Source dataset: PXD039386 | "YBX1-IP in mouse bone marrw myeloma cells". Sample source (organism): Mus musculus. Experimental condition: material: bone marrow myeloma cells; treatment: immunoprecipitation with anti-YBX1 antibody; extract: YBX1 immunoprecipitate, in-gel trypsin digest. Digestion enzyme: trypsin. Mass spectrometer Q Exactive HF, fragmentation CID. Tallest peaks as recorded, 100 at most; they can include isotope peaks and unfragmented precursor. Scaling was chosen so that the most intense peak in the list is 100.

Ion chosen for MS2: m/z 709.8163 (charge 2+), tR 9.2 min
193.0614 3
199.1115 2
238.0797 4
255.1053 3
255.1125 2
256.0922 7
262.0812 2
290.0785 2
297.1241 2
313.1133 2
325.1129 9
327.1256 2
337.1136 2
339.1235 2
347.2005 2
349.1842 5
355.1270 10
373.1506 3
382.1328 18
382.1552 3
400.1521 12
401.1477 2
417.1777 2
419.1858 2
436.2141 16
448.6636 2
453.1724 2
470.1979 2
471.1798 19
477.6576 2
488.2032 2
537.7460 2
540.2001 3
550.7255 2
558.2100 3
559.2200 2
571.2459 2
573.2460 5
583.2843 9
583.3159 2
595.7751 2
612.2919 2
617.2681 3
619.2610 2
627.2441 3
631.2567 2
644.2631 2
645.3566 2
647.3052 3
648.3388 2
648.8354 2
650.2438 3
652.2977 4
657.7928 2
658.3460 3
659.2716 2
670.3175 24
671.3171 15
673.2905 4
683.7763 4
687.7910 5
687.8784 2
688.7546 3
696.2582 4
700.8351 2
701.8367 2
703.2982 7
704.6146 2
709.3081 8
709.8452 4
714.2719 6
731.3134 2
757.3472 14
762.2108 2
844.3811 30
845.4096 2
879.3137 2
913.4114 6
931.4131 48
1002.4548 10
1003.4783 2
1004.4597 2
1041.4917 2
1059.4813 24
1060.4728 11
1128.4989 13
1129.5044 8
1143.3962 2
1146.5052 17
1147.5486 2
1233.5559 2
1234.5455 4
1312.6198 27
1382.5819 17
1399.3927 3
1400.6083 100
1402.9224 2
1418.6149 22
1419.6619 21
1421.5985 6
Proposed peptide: [Carbamidomethyl]-QSSGASSSSFSSSR (favoured)
Neutral mass: 1417.618 Da
Ions assigned: 349.1842 (y3 +SSR), 436.2141 (y4 +S), 583.2843 (y5 +F), 670.3175 (y6 +S), 757.3472 (y7 +S), 844.3811 (y8 +S), 931.4131 (y9 +S), 1002.4548 (y10 +A), 1059.4813 (y11 +G), 1146.5052 (y12 +S), 1233.5559 (y13 +S), 617.2681 (y13^2+), 417.1777 (b4), 488.2032 (b5 +A), 419.1858 (y4-17), 652.2977 (y6-18), 913.4114 (y9-18), 1128.4989 (y12-18), 255.1053 (b2-18), 256.0922 (b2-17), 400.1521 (b4-17), 470.1979 (b5-18), 471.1798 (b5-17), 558.2100 (b6-17), 644.2631 (b7-18), 1418.6149 (prec), 671.3171 (y6 isotope), 1129.5044 (y12-18 isotope)